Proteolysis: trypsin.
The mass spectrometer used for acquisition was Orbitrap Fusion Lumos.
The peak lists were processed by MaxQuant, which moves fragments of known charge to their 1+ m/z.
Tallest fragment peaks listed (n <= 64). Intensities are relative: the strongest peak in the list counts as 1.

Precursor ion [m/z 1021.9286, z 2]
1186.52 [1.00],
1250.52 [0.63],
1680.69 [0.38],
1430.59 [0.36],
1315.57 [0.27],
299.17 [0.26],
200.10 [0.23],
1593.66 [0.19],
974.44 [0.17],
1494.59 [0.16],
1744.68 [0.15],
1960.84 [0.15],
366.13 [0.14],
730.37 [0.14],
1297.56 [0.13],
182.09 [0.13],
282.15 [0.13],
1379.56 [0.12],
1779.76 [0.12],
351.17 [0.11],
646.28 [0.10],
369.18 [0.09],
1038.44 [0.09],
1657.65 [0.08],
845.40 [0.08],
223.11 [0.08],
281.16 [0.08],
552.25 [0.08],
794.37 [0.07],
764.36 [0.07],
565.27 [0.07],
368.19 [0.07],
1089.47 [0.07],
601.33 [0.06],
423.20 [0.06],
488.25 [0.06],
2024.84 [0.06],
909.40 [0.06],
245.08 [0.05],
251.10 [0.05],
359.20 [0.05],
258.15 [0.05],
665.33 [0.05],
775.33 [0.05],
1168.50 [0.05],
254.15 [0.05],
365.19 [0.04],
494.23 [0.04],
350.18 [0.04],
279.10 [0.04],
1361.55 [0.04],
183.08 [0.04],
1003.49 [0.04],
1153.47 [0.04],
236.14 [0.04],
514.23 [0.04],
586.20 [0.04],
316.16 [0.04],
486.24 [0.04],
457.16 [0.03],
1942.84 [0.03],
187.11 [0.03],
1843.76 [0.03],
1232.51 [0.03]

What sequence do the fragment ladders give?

The precursor, m/z 1021.9286 with charge state 2+, has neutral mass 2041.843 Da.

y series | from C-terminus | start H2O + H+ (19.018):
y ion 423.20: +404.18 = a stretch of undetermined residues
y ion 552.25: +129.05 = E
y ion 665.33: +113.08 = L/I
y ion 794.37: +129.04 = E
y ion 909.40: +115.03 = D
y ion 1038.44: +129.04 = E
y ion 1153.47: +115.03 = D
y ion 1250.52: +97.05 = P
y ion 1379.56: +129.04 = E
y ion 1494.59: +115.03 = D
y ion 1657.65: +163.06 = Y
y ion 1744.68: +87.03 = S
y ion 1843.76: +99.08 = V
What remains between the final y ion and the whole peptide (MH+)? 199.09 = tentatively A + Q, order unknown

In the b series, reading runs from the N-terminus and begins at a proton (1.007):
b2 200.10: +199.09 = tentatively A + Q, order unknown
b3 299.17: +99.07 = V

These steps get as far as <gap 199.09>VSYDEPDEDELE<gap 404.18>, leaving the gaps open. Any L could be I.

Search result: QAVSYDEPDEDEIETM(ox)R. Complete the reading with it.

199.09: QA, 199.096 by calculation
404.18: TM(ox)R, 404.184 by calculation
Its calculated mass is 2041.842 Da, and the precursor gives 2041.843.

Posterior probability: 99%
Ions assigned: y3+ 423.20, y4+ 552.25, y5+ 665.33, y6+ 794.37, y7+ 909.40, y8+ 1038.44, y9+ 1153.47, y10+ 1250.52, y11+ 1379.56, y12+ 1494.59, y13+ 1657.65, y14+ 1744.68, y15+ 1843.76, b2+ 200.10, b3+ 299.17, y3-CH4SO+ 359.20, y4-CH4SO+ 488.25, y5-CH4SO+ 601.33, y6-CH4SO+ 730.37, y7-CH4SO+ 845.40, y8-CH4SO+ 974.44, y9-CH4SO+ 1089.47, y10-CH4SO+ 1186.52, y10-H2O+ 1232.51, y11-CH4SO+ 1315.57, y11-H2O+ 1361.55, y12-CH4SO+ 1430.59, y13-CH4SO+ 1593.66, y14-CH4SO+ 1680.69, y15-CH4SO+ 1779.76, b2-H2O+ 182.09, b2-NH3+ 183.08, b3-H2O+ 281.16, b3-NH3+ 282.15, b4-H2O+ 368.19, b4-NH3+ 369.18, b6-H2O+ 646.28, b7-H2O+ 775.33, internal AVS 258.15, internal SYD 366.13, internal DEPD 457.16, internal PDEDE 586.20